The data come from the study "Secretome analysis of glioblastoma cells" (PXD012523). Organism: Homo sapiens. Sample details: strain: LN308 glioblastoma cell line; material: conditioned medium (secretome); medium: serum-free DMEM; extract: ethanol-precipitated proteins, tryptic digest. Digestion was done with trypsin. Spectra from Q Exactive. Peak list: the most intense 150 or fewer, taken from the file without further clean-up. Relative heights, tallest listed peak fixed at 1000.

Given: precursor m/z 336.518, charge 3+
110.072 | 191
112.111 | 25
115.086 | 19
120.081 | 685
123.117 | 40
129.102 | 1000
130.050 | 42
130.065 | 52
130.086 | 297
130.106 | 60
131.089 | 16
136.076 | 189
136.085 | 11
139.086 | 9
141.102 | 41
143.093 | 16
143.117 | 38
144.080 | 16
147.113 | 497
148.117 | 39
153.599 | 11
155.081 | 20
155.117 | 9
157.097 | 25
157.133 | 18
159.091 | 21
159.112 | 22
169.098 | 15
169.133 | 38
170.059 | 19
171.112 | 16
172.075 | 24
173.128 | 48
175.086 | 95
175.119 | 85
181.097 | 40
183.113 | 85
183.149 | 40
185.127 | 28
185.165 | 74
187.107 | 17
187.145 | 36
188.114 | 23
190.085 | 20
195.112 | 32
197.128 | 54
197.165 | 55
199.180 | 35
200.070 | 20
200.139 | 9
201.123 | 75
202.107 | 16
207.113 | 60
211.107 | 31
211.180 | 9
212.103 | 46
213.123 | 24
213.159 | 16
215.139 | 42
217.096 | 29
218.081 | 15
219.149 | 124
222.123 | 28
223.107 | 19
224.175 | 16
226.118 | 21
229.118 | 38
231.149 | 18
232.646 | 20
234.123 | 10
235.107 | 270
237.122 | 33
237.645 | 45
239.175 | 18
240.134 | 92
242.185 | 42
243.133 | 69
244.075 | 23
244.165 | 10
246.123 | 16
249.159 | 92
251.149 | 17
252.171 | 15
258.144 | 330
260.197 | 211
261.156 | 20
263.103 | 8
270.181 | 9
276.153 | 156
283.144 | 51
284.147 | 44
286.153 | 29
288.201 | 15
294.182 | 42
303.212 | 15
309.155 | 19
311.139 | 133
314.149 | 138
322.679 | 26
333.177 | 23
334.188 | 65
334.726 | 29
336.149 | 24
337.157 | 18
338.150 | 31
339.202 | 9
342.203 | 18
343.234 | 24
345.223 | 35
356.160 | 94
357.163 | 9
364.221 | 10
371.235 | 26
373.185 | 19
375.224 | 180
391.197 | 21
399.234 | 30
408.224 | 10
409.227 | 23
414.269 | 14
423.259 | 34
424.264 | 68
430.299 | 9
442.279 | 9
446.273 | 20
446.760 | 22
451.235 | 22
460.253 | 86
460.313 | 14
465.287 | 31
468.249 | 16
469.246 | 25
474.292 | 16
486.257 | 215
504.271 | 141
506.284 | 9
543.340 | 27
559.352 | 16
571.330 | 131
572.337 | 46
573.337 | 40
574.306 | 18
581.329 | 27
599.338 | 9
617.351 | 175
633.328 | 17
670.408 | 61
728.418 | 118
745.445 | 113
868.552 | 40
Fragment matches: [(147.113, "y1 +K"), (276.153, "y2 +E"), (375.224, "y3 +V"), (188.114, "y3++"), (504.271, "y4 +E"), (617.351, "y5 +L"), (745.445, "y6 +K"), (446.760, "y7++ +F"), (263.103, "b2 +DF"), (391.197, "b3 +K"), (633.328, "b5 +LE"), (129.102, "y1-H2O"), (130.086, "y1-NH3"), (258.144, "y2-H2O"), (486.257, "y4-H2O"), (599.338, "y5-H2O"), (728.418, "y6-NH3"), (364.221, "y6-H2O++"), (373.185, "b3-H2O"), (235.107, "a2"), (342.203, "internal LEV"), (120.081, "immonium F"), (131.089, "y1-NH3 13C"), (148.117, "y1 13C")]
Suggested sequence: DFKLEVEK (prob. 0.99)
Mods: none
Molecular formula: C46H74N10O15
Cleavages seen: 7 of 7
Taxon: Homo sapiens
Observed mass: 1006.532 Da
Order taken from the database: none